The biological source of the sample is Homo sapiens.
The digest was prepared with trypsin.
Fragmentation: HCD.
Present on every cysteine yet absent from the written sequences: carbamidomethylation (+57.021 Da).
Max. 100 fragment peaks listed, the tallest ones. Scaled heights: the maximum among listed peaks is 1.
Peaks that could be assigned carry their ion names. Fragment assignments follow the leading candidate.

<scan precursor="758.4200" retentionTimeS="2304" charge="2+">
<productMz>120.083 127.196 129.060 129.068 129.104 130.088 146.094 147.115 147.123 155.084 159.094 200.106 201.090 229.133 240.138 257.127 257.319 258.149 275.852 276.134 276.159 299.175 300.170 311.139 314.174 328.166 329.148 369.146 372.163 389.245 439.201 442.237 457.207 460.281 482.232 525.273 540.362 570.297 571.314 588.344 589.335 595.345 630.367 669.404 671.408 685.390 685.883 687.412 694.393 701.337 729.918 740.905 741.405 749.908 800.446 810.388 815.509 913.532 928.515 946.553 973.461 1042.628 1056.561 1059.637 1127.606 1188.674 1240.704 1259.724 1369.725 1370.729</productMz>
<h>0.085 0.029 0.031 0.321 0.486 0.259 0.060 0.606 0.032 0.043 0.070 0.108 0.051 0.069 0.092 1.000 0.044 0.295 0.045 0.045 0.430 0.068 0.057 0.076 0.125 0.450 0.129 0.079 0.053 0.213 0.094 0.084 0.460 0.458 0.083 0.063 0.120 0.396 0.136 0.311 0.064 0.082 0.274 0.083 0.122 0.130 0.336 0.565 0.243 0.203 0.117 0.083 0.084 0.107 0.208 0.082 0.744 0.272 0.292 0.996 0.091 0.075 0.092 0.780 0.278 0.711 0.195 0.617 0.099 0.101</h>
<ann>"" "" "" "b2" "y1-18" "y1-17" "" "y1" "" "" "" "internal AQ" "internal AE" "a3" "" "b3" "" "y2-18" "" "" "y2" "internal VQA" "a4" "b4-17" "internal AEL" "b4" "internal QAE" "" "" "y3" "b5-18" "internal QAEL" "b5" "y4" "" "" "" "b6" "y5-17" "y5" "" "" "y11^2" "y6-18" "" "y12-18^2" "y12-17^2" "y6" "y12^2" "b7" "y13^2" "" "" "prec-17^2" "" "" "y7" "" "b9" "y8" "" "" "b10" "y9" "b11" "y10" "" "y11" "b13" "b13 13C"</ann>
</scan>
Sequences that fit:
1. GAQAELMKVQALEK, 99%
Mods: none
Matched intensity: 85%
Taxon: Homo sapiens